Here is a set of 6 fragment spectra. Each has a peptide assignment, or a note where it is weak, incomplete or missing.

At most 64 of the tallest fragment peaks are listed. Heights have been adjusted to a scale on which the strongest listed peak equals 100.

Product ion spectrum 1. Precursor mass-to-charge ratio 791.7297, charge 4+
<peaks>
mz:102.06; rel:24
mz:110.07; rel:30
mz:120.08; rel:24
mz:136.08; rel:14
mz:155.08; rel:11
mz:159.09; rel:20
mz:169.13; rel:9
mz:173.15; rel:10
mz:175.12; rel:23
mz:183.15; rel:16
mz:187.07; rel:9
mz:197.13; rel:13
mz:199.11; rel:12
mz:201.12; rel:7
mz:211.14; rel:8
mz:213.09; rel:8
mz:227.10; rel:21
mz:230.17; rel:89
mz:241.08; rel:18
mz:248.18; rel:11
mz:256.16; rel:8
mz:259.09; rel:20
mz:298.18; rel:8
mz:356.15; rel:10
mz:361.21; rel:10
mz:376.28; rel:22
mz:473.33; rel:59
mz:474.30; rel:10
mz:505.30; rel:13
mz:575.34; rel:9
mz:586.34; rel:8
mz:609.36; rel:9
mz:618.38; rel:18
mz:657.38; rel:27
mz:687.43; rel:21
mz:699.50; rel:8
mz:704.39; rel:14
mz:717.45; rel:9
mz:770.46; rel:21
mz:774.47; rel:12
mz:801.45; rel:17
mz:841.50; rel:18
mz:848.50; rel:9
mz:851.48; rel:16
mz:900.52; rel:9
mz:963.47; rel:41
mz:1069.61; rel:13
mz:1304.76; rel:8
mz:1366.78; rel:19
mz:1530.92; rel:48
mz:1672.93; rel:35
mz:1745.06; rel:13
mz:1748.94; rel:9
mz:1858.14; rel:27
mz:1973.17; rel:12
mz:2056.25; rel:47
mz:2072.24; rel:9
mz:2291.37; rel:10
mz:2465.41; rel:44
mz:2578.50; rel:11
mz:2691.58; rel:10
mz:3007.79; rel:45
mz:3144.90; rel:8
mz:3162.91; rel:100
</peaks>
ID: [TMT6plex]-GFALVGVGSEASSK[TMT6plex]K[TMT6plex]LMDLLPK[TMT6plex] - highly likely, 90%
Molecular formula: C133[13C]16H251N29[15N]4O38S | Calculated monoisotopic mass: 3162.8862 Da | Precursor neutral mass: 3162.890 Da
Explained peaks:
<peaks>
mz:102.06; rel:24; label:E immonium
mz:110.07; rel:30; label:none
mz:120.08; rel:24; label:F immonium
mz:136.08; rel:14; label:none
mz:155.08; rel:11; label:none
mz:159.09; rel:20; label:none
mz:169.13; rel:9; label:none
mz:173.15; rel:10; label:none
mz:175.12; rel:23; label:none
mz:183.15; rel:16; label:none
mz:187.07; rel:9; label:none
mz:197.13; rel:13; label:none
mz:199.11; rel:12; label:none
mz:201.12; rel:7; label:none
mz:211.14; rel:8; label:none
mz:213.09; rel:8; label:none
mz:227.10; rel:21; label:none
mz:230.17; rel:89; label:whole tag
mz:241.08; rel:18; label:none
mz:248.18; rel:11; label:none
mz:256.16; rel:8; label:none
mz:259.09; rel:20; label:none
mz:298.18; rel:8; label:none
mz:356.15; rel:10; label:none
mz:361.21; rel:10; label:none
mz:376.28; rel:22; label:y1
mz:473.33; rel:59; label:y2
mz:474.30; rel:10; label:none
mz:505.30; rel:13; label:b3
mz:575.34; rel:9; label:none
mz:586.34; rel:8; label:none
mz:609.36; rel:9; label:none
mz:618.38; rel:18; label:b4
mz:657.38; rel:27; label:none
mz:687.43; rel:21; label:none
mz:699.50; rel:8; label:y4
mz:704.39; rel:14; label:none
mz:717.45; rel:9; label:b5
mz:770.46; rel:21; label:none
mz:774.47; rel:12; label:b6
mz:801.45; rel:17; label:none
mz:841.50; rel:18; label:none
mz:848.50; rel:9; label:none
mz:851.48; rel:16; label:none
mz:900.52; rel:9; label:none
mz:963.47; rel:41; label:none
mz:1069.61; rel:13; label:none
mz:1304.76; rel:8; label:none
mz:1366.78; rel:19; label:none
mz:1530.92; rel:48; label:none
mz:1672.93; rel:35; label:none
mz:1745.06; rel:13; label:none
mz:1748.94; rel:9; label:none
mz:1858.14; rel:27; label:none
mz:1973.17; rel:12; label:none
mz:2056.25; rel:47; label:none
mz:2072.24; rel:9; label:none
mz:2291.37; rel:10; label:y15
mz:2465.41; rel:44; label:b18
mz:2578.50; rel:11; label:b19
mz:2691.58; rel:10; label:b20
mz:3007.79; rel:45; label:none
mz:3144.90; rel:8; label:none
mz:3162.91; rel:100; label:none
</peaks>

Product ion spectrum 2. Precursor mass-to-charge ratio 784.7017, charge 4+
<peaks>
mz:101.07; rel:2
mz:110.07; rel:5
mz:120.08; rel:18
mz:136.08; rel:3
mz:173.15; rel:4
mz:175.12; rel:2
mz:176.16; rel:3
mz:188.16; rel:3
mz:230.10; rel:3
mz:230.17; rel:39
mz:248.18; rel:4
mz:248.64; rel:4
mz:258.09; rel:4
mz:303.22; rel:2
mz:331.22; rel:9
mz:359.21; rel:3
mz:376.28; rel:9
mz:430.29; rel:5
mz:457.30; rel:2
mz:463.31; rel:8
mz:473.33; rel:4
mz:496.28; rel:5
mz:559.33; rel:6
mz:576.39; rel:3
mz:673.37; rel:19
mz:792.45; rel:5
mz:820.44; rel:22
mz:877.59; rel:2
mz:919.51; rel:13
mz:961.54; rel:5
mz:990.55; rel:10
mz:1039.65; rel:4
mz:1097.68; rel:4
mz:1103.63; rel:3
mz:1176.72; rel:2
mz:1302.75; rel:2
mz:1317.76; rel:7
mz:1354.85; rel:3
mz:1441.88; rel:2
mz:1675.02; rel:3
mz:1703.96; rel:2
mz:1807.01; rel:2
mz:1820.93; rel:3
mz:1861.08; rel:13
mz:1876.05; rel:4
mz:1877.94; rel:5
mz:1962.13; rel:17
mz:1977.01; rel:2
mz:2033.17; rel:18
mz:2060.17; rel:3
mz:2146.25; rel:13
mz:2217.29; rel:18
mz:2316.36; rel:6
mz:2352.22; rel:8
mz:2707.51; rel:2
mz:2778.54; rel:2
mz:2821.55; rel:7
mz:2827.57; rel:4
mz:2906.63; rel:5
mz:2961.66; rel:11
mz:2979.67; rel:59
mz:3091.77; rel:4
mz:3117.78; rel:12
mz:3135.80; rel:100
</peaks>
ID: [TMT6plex]-TVENFVALATGEK[TMT6plex]GYGYK[TMT6plex]GSK[TMT6plex] - almost certain, 99%
Molecular formula: C132[13C]16H235N29[15N]4O40 | Calculated monoisotopic mass: 3134.7787 Da | Precursor neutral mass: 3134.778 Da
Explained peaks:
<peaks>
mz:101.07; rel:2; label:none
mz:110.07; rel:5; label:none
mz:120.08; rel:18; label:F immonium
mz:136.08; rel:3; label:Y immonium
mz:173.15; rel:4; label:none
mz:175.12; rel:2; label:none
mz:176.16; rel:3; label:none
mz:188.16; rel:3; label:none
mz:230.10; rel:3; label:none
mz:230.17; rel:39; label:whole tag
mz:248.18; rel:4; label:none
mz:248.64; rel:4; label:none
mz:258.09; rel:4; label:none
mz:303.22; rel:2; label:a1
mz:331.22; rel:9; label:b1
mz:359.21; rel:3; label:none
mz:376.28; rel:9; label:y1
mz:430.29; rel:5; label:b2
mz:457.30; rel:2; label:none
mz:463.31; rel:8; label:y2
mz:473.33; rel:4; label:none
mz:496.28; rel:5; label:none
mz:559.33; rel:6; label:b3
mz:576.39; rel:3; label:none
mz:673.37; rel:19; label:b4
mz:792.45; rel:5; label:a5
mz:820.44; rel:22; label:b5
mz:877.59; rel:2; label:y4
mz:919.51; rel:13; label:b6
mz:961.54; rel:5; label:none
mz:990.55; rel:10; label:b7
mz:1039.65; rel:4; label:none
mz:1097.68; rel:4; label:y6
mz:1103.63; rel:3; label:b8
mz:1176.72; rel:2; label:none
mz:1302.75; rel:2; label:none
mz:1317.76; rel:7; label:y8
mz:1354.85; rel:3; label:none
mz:1441.88; rel:2; label:none
mz:1675.02; rel:3; label:y9
mz:1703.96; rel:2; label:none
mz:1807.01; rel:2; label:none
mz:1820.93; rel:3; label:none
mz:1861.08; rel:13; label:y11
mz:1876.05; rel:4; label:b14
mz:1877.94; rel:5; label:none
mz:1962.13; rel:17; label:y12
mz:1977.01; rel:2; label:none
mz:2033.17; rel:18; label:y13
mz:2060.17; rel:3; label:none
mz:2146.25; rel:13; label:y14
mz:2217.29; rel:18; label:y15
mz:2316.36; rel:6; label:y16
mz:2352.22; rel:8; label:none
mz:2707.51; rel:2; label:none
mz:2778.54; rel:2; label:none
mz:2821.55; rel:7; label:none
mz:2827.57; rel:4; label:none
mz:2906.63; rel:5; label:none
mz:2961.66; rel:11; label:none
mz:2979.67; rel:59; label:none
mz:3091.77; rel:4; label:none
mz:3117.78; rel:12; label:none
mz:3135.80; rel:100; label:precursor
</peaks>

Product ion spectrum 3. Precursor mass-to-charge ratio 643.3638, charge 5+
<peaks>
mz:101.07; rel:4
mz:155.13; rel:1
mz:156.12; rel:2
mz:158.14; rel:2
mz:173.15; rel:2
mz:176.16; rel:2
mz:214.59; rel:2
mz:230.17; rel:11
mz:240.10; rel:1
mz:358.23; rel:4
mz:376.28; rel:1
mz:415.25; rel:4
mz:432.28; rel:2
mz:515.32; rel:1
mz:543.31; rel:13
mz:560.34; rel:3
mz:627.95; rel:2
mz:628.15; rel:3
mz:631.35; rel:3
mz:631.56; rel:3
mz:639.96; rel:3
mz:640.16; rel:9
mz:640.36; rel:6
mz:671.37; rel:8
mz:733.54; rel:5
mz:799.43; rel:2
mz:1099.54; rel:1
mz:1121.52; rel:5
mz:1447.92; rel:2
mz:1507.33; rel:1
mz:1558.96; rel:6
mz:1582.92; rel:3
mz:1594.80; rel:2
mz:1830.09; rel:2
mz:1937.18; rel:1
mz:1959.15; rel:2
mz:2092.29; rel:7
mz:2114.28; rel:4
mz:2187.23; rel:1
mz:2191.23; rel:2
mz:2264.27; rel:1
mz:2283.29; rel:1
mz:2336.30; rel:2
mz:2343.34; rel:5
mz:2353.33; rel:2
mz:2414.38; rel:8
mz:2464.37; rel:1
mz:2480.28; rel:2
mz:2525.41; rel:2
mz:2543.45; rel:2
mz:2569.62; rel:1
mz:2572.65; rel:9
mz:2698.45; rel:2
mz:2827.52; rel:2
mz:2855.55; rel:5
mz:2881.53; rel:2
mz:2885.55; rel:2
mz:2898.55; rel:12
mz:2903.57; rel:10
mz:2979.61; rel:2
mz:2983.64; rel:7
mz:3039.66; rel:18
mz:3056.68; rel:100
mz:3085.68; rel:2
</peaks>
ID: not identified
Precursor neutral mass: 3211.783 Da

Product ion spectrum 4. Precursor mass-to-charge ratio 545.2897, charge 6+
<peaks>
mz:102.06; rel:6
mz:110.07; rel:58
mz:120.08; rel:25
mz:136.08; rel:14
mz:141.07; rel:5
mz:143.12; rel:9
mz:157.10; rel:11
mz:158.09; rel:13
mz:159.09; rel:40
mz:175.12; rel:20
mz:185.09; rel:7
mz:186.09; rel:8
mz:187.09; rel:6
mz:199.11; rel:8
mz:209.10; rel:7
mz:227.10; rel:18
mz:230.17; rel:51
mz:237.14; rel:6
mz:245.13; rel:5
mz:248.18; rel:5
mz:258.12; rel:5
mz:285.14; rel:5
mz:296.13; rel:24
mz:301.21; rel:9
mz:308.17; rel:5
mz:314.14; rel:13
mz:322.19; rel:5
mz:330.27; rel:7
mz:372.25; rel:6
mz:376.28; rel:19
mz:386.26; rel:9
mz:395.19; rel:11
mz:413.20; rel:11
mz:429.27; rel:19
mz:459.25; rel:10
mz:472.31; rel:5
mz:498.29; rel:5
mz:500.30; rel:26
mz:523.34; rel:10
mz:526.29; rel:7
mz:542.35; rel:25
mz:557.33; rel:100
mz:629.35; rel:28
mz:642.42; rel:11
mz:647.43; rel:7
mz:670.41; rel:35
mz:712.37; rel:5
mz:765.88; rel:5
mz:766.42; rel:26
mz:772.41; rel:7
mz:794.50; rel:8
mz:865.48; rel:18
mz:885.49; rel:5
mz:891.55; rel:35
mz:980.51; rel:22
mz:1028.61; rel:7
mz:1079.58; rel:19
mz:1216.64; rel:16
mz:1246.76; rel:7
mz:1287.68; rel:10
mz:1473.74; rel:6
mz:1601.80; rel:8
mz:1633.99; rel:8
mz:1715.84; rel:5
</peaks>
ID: [TMT6plex]-AAGEPLPTQRGAQEK[TMT6plex]MGTPAEQAQGER - about even, 50%
Precursor neutral mass: 3265.695 Da
Explained peaks:
<peaks>
mz:102.06; rel:6; label:E immonium
mz:110.07; rel:58; label:none
mz:120.08; rel:25; label:none
mz:136.08; rel:14; label:none
mz:141.07; rel:5; label:none
mz:143.12; rel:9; label:none
mz:157.10; rel:11; label:none
mz:158.09; rel:13; label:y1-NH3
mz:159.09; rel:40; label:none
mz:175.12; rel:20; label:y1
mz:185.09; rel:7; label:none
mz:186.09; rel:8; label:none
mz:187.09; rel:6; label:none
mz:199.11; rel:8; label:none
mz:209.10; rel:7; label:none
mz:227.10; rel:18; label:none
mz:230.17; rel:51; label:whole tag
mz:237.14; rel:6; label:none
mz:245.13; rel:5; label:none
mz:248.18; rel:5; label:none
mz:258.12; rel:5; label:none
mz:285.14; rel:5; label:none
mz:296.13; rel:24; label:none
mz:301.21; rel:9; label:b1
mz:308.17; rel:5; label:none
mz:314.14; rel:13; label:none
mz:322.19; rel:5; label:none
mz:330.27; rel:7; label:none
mz:372.25; rel:6; label:b2
mz:376.28; rel:19; label:none
mz:386.26; rel:9; label:none
mz:395.19; rel:11; label:none
mz:413.20; rel:11; label:none
mz:429.27; rel:19; label:b3
mz:459.25; rel:10; label:none
mz:472.31; rel:5; label:none
mz:498.29; rel:5; label:none
mz:500.30; rel:26; label:none
mz:523.34; rel:10; label:none
mz:526.29; rel:7; label:none
mz:542.35; rel:25; label:none
mz:557.33; rel:100; label:none
mz:629.35; rel:28; label:none
mz:642.42; rel:11; label:none
mz:647.43; rel:7; label:none
mz:670.41; rel:35; label:none
mz:712.37; rel:5; label:none
mz:765.88; rel:5; label:none
mz:766.42; rel:26; label:none
mz:772.41; rel:7; label:none
mz:794.50; rel:8; label:none
mz:865.48; rel:18; label:none
mz:885.49; rel:5; label:none
mz:891.55; rel:35; label:none
mz:980.51; rel:22; label:none
mz:1028.61; rel:7; label:none
mz:1079.58; rel:19; label:none
mz:1216.64; rel:16; label:none
mz:1246.76; rel:7; label:none
mz:1287.68; rel:10; label:none
mz:1473.74; rel:6; label:none
mz:1601.80; rel:8; label:none
mz:1633.99; rel:8; label:none
mz:1715.84; rel:5; label:none
</peaks>

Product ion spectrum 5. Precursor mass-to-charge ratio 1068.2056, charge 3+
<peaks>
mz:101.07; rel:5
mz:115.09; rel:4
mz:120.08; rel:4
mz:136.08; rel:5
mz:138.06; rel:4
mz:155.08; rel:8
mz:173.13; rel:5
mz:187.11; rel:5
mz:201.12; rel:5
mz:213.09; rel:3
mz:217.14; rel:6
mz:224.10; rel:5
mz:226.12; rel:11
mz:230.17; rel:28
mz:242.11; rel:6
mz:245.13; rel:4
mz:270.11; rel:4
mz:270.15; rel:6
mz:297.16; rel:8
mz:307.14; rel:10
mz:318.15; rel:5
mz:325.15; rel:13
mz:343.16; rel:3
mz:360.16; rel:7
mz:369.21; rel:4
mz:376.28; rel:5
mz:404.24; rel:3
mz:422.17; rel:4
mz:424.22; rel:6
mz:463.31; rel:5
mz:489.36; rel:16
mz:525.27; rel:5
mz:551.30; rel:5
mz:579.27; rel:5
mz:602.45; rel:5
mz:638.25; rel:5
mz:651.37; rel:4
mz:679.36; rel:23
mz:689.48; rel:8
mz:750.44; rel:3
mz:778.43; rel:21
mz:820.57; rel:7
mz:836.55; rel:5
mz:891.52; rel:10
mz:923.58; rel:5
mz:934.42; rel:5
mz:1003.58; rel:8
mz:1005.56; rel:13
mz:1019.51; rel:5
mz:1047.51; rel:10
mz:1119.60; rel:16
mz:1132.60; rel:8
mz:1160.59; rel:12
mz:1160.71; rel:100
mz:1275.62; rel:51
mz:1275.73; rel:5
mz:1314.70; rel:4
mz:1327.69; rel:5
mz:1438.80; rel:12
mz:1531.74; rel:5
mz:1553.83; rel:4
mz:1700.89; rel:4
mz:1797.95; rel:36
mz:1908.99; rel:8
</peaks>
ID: [TMT6plex]-SSFQVLNNPQAQQGC[Carbamidomethyl]SC[Carbamidomethyl]GSSFSIK[TMT6plex]L - almost certain, 99%
Molecular formula: C131[13C]8H222N36[15N]2O44S2 | Calculated monoisotopic mass: 3201.5953 Da | Precursor neutral mass: 3201.595 Da
Explained peaks:
<peaks>
mz:101.07; rel:5; label:Q immonium
mz:115.09; rel:4; label:none
mz:120.08; rel:4; label:F immonium
mz:136.08; rel:5; label:none
mz:138.06; rel:4; label:none
mz:155.08; rel:8; label:none
mz:173.13; rel:5; label:none
mz:187.11; rel:5; label:none
mz:201.12; rel:5; label:none
mz:213.09; rel:3; label:none
mz:217.14; rel:6; label:none
mz:224.10; rel:5; label:none
mz:226.12; rel:11; label:none
mz:230.17; rel:28; label:whole tag
mz:242.11; rel:6; label:none
mz:245.13; rel:4; label:none
mz:270.11; rel:4; label:none
mz:270.15; rel:6; label:none
mz:297.16; rel:8; label:int. PQA
mz:307.14; rel:10; label:none
mz:318.15; rel:5; label:none
mz:325.15; rel:13; label:none
mz:343.16; rel:3; label:none
mz:360.16; rel:7; label:none
mz:369.21; rel:4; label:none
mz:376.28; rel:5; label:none
mz:404.24; rel:3; label:b2
mz:422.17; rel:4; label:none
mz:424.22; rel:6; label:none
mz:463.31; rel:5; label:none
mz:489.36; rel:16; label:y2
mz:525.27; rel:5; label:none
mz:551.30; rel:5; label:b3
mz:579.27; rel:5; label:none
mz:602.45; rel:5; label:y3
mz:638.25; rel:5; label:none
mz:651.37; rel:4; label:a4
mz:679.36; rel:23; label:b4
mz:689.48; rel:8; label:y4
mz:750.44; rel:3; label:a5
mz:778.43; rel:21; label:b5
mz:820.57; rel:7; label:none
mz:836.55; rel:5; label:y5
mz:891.52; rel:10; label:b6
mz:923.58; rel:5; label:y6
mz:934.42; rel:5; label:none
mz:1003.58; rel:8; label:none
mz:1005.56; rel:13; label:b7
mz:1019.51; rel:5; label:none
mz:1047.51; rel:10; label:none
mz:1119.60; rel:16; label:b8
mz:1132.60; rel:8; label:none
mz:1160.59; rel:12; label:none
mz:1160.71; rel:100; label:none
mz:1275.62; rel:51; label:none
mz:1275.73; rel:5; label:none
mz:1314.70; rel:4; label:y10
mz:1327.69; rel:5; label:b10-NH3
mz:1438.80; rel:12; label:none
mz:1531.74; rel:5; label:y12
mz:1553.83; rel:4; label:none
mz:1700.89; rel:4; label:none
mz:1797.95; rel:36; label:none
mz:1908.99; rel:8; label:none
</peaks>

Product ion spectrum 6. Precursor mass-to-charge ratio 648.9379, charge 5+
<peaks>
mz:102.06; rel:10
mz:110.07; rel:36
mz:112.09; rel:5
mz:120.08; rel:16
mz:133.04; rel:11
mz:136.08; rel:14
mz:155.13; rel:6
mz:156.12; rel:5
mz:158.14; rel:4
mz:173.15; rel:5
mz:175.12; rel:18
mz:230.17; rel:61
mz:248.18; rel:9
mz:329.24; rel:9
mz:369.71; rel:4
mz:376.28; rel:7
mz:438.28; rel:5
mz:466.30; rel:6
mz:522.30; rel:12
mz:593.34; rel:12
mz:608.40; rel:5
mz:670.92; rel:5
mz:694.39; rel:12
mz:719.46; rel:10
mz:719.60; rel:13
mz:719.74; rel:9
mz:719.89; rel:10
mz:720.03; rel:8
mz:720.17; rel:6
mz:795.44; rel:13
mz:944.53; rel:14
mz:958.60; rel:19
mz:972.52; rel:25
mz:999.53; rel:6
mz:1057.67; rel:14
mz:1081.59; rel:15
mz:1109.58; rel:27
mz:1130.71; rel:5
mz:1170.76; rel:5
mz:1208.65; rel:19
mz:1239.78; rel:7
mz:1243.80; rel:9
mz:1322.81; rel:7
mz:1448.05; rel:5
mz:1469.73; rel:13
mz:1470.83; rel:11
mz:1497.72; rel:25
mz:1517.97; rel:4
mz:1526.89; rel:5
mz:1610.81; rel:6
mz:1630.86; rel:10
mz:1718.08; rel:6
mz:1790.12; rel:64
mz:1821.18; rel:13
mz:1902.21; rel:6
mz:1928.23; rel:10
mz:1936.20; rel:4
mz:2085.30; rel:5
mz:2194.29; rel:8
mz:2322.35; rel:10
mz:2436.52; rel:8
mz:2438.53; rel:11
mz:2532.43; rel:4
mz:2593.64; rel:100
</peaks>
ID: [TMT6plex]-VHSQGPHHVC[Carbamidomethyl]ELC[Carbamidomethyl]NK[TMT6plex]GFTTAAYLR - almost certain, 99%
Molecular formula: C136[13C]8H224N40[15N]2O39S2 | Calculated monoisotopic mass: 3239.6486 Da | Precursor neutral mass: 3239.653 Da
Explained peaks:
<peaks>
mz:102.06; rel:10; label:E immonium
mz:110.07; rel:36; label:H immonium
mz:112.09; rel:5; label:R-NH3 immonium
mz:120.08; rel:16; label:F immonium
mz:133.04; rel:11; label:C(cam) immonium
mz:136.08; rel:14; label:Y immonium
mz:155.13; rel:6; label:none
mz:156.12; rel:5; label:none
mz:158.14; rel:4; label:none
mz:173.15; rel:5; label:none
mz:175.12; rel:18; label:y1
mz:230.17; rel:61; label:whole tag
mz:248.18; rel:9; label:none
mz:329.24; rel:9; label:b1
mz:369.71; rel:4; label:b5 2+
mz:376.28; rel:7; label:none
mz:438.28; rel:5; label:none
mz:466.30; rel:6; label:b2
mz:522.30; rel:12; label:y4
mz:593.34; rel:12; label:y5
mz:608.40; rel:5; label:none
mz:670.92; rel:5; label:none
mz:694.39; rel:12; label:y6
mz:719.46; rel:10; label:none
mz:719.60; rel:13; label:none
mz:719.74; rel:9; label:none
mz:719.89; rel:10; label:none
mz:720.03; rel:8; label:none
mz:720.17; rel:6; label:none
mz:795.44; rel:13; label:y7
mz:944.53; rel:14; label:a7
mz:958.60; rel:19; label:none
mz:972.52; rel:25; label:b7
mz:999.53; rel:6; label:y9
mz:1057.67; rel:14; label:none
mz:1081.59; rel:15; label:a8
mz:1109.58; rel:27; label:b8
mz:1130.71; rel:5; label:none
mz:1170.76; rel:5; label:none
mz:1208.65; rel:19; label:b9
mz:1239.78; rel:7; label:none
mz:1243.80; rel:9; label:none
mz:1322.81; rel:7; label:none
mz:1448.05; rel:5; label:none
mz:1469.73; rel:13; label:a11
mz:1470.83; rel:11; label:y11
mz:1497.72; rel:25; label:b11
mz:1517.97; rel:4; label:none
mz:1526.89; rel:5; label:none
mz:1610.81; rel:6; label:b12
mz:1630.86; rel:10; label:y12
mz:1718.08; rel:6; label:none
mz:1790.12; rel:64; label:none
mz:1821.18; rel:13; label:none
mz:1902.21; rel:6; label:none
mz:1928.23; rel:10; label:none
mz:1936.20; rel:4; label:none
mz:2085.30; rel:5; label:none
mz:2194.29; rel:8; label:none
mz:2322.35; rel:10; label:none
mz:2436.52; rel:8; label:none
mz:2438.53; rel:11; label:none
mz:2532.43; rel:4; label:none
mz:2593.64; rel:100; label:none
</peaks>

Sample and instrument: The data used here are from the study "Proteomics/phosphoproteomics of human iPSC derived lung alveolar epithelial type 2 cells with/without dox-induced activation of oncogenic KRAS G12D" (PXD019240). The sample material stems from Homo sapiens. The protein sample was treated with trypsin for digestion. The instrument used was Q Exactive HF-X. The software merged each recognised isotope cluster into one peak at charge 1.